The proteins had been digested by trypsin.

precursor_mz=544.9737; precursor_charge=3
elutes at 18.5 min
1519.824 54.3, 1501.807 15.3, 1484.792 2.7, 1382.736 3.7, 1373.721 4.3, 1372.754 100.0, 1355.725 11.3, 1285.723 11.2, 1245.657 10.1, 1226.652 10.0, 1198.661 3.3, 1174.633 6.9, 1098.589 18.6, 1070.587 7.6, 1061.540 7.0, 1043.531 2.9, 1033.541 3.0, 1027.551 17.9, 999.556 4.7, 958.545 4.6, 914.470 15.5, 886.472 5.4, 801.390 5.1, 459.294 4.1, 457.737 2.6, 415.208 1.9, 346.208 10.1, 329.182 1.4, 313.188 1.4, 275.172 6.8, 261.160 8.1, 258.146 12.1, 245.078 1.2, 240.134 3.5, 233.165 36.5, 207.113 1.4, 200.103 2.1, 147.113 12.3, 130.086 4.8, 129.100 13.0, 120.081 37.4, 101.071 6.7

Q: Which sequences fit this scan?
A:
* IFSGNRPTTSILAQK | 99%

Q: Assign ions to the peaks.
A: 101.071 is immonium Q, 120.081 is immonium F, 130.086 is y1-NH3, 147.113 is y1, 200.103 is AQ internal, 233.165 is a2, 258.146 is y2-NH3, 261.160 is b2, 275.172 is y2, 313.188 is LAQ internal, 329.182 is y3-NH3, 346.208 is y3, 415.208 is SGNR internal, 459.294 is y4, 958.545 is y9, 1033.541 is a10, 1043.531 is b10-H2O, 1061.540 is b10, 1174.633 is b11, 1285.723 is y12, 1355.725 is y13-NH3, 1372.754 is y13, 1501.807 is y14-H2O, 1519.824 is y14

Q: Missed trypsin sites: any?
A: There are none.